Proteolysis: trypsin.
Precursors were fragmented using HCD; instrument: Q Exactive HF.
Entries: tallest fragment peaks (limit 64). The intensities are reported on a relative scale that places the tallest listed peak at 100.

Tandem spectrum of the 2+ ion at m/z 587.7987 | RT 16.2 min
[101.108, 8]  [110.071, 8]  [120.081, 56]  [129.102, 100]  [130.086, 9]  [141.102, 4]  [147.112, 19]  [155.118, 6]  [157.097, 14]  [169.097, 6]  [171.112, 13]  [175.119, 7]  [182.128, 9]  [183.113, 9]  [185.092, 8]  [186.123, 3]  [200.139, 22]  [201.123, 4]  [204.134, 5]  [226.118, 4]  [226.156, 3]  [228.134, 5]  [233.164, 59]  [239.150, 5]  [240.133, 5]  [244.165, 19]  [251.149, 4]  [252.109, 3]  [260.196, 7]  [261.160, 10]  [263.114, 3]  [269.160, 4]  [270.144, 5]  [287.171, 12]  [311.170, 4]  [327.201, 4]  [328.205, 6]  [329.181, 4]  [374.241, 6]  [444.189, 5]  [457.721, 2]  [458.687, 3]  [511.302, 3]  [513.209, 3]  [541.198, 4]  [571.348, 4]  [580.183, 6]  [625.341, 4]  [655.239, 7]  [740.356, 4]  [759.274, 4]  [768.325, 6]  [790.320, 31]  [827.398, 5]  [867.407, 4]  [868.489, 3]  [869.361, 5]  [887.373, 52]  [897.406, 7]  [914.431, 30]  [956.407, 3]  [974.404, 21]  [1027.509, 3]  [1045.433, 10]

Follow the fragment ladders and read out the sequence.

Neutral precursor mass: 1173.583 Da, from m/z 587.7987 at charge 2+.

Start at 19.018 (water plus a proton) and follow the y series from the C-terminus:
y1 147.112: +128.094 = K
y2 260.196: +113.084 = L/I
y3 374.241: +114.045 = N
y4 511.302: +137.061 = H
y5 625.341: +114.039 = N
y7 827.398: +202.057 = a gap, perhaps D + S
y8 914.431: +87.033 = S
y9 1027.509: +113.078 = L/I
Beyond the last y ion, up to the whole peptide (MH+): 147.08 = F

From these steps alone: FLS[gap 202.057]NHNLK. L = Leu or Ile.

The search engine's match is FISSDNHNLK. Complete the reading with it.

SD accounts for the 202.057 gap (calc. 202.059).
Total: 1173.578 Da calculated, 1173.583 Da from the precursor.

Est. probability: 99%
Identified fragments: {"101.11": "imm K", "110.07": "imm H", "120.08": "imm F", "129.10": "y1-18", "130.09": "y1-17", "147.11": "y1", "233.16": "a2", "260.20": "y2", "261.16": "b2", "374.24": "y3", "457.72": "y8^2", "511.30": "y4", "625.34": "y5", "827.40": "y7", "897.41": "y8-17", "914.43": "y8", "1027.51": "y9"}